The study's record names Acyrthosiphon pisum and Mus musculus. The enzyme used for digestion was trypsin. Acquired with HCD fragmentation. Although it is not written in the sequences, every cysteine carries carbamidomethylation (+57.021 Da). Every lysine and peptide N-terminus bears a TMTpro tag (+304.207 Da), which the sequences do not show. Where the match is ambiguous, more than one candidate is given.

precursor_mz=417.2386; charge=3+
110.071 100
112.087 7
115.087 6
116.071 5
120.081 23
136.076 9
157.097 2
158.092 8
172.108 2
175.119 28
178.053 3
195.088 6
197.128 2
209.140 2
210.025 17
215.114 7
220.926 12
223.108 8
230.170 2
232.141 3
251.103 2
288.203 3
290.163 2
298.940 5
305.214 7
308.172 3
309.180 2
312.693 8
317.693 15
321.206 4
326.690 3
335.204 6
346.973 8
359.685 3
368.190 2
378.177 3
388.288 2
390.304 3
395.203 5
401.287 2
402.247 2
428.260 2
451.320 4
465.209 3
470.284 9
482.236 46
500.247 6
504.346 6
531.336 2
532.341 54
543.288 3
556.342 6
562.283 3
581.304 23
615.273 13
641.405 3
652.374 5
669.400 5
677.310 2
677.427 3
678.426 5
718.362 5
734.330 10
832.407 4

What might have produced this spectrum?
LNHVSYGR
Confidence: confident
Next best: -

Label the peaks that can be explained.
110.071 (Imm-H), 112.087 (Imm-R-NH3), 136.076 (Imm-Y), 158.092 (y_1-NH3), 175.119 (y_1), 215.114 (y_2-NH3), 223.108 (internal SY-CO), 232.141 (y_2), 251.103 (internal SY), 305.214 (cleaved tag), 326.690 (b_3-NH3++), 335.204 (b_3++), 359.685 (y_6++), 378.177 (y_3-NH3), 390.304 (a_1), 395.203 (y_3), 465.209 (y_4-NH3), 482.236 (y_4), 504.346 (a_2), 532.341 (b_2), 581.304 (y_5), 641.405 (a_3), 652.374 (b_3-NH3), 669.400 (b_3), 718.362 (y_6), 832.407 (y_7)

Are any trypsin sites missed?
It has none.

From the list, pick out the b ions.
b2 and b3.